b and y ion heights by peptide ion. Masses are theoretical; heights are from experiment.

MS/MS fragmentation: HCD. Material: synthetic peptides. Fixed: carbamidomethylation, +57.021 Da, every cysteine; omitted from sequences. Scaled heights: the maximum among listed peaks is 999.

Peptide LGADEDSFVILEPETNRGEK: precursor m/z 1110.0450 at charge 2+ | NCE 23
601.246 (int. 227) b6
704.369 (int. 49) y6
809.925 (int. 84) y14++
835.347 (int. 61) b8
867.439 (int. 64) y15++
930.464 (int. 999) y8
931.960 (int. 223) y16++
934.415 (int. 308) b9
989.474 (int. 52) y17++
1047.499 (int. 177) b10
1059.506 (int. 343) y9
1160.583 (int. 160) b11
1172.591 (int. 264) y10
1285.675 (int. 316) y11
1289.626 (int. 350) b12
1384.743 (int. 75) y12
1618.844 (int. 62) y14

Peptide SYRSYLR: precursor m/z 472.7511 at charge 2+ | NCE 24
175.119 (int. 999) y1
251.103 (int. 184) b2
288.203 (int. 54) y2
329.153 (int. 22) b5++
347.703 (int. 91) y5++
385.695 (int. 13) b6++
407.204 (int. 188) b3
429.235 (int. 70) y6++
451.266 (int. 99) y3
494.236 (int. 46) b4
538.298 (int. 455) y4
657.299 (int. 231) b5
770.383 (int. 876) b6

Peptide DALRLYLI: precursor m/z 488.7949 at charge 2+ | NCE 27
132.102 (int. 546) y1
187.071 (int. 74) b2
245.186 (int. 245) y2
285.174 (int. 17) b5++
366.706 (int. 72) b6++
423.248 (int. 22) b7++
456.257 (int. 98) b4
569.341 (int. 185) b5
677.434 (int. 93) y5
732.404 (int. 994) b6
790.519 (int. 176) y6
845.488 (int. 999) b7

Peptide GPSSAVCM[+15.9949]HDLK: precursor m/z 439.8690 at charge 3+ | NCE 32
147.113 (int. 779) y1
155.081 (int. 819) b2
242.114 (int. 140) b3
260.197 (int. 999) y2
375.224 (int. 274) y3
410.178 (int. 223) y6++
459.712 (int. 338) y7++
495.231 (int. 201) y8++
512.283 (int. 458) y4
538.747 (int. 189) y9++
582.263 (int. 205) y10++
659.318 (int. 187) y5
819.349 (int. 756) y6
918.417 (int. 334) y7
989.454 (int. 123) y8